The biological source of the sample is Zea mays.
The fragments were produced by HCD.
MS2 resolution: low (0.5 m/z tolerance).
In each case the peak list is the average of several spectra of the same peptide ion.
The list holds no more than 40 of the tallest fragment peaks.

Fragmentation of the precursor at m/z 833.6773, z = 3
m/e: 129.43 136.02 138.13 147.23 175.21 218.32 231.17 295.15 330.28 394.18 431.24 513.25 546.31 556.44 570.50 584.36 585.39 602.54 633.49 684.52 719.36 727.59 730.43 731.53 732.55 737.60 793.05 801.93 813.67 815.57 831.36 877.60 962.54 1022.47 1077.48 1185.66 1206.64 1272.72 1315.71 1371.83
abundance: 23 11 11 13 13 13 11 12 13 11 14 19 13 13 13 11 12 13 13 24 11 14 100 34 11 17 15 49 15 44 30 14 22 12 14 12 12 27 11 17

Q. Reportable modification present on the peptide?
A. Reportable modification: yes; oxidation on M15.

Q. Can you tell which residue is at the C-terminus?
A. Lysine (K).

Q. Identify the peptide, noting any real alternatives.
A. KPEDDVFMDEDDDAM[Oxidation]PSDNVAK [99%]

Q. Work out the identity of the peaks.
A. 147.23 y1; 218.32 y2; 431.24 y4; 546.31 y5; 585.39 b5; 633.49 y6; 684.52 b6; 730.43 y7; 731.53 y7 iso1; 831.36 b7; 877.60 y8; 962.54 b8; 1077.48 b9; 1206.64 b10

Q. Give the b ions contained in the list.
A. b5, b6, b7, b8, b9 and b10.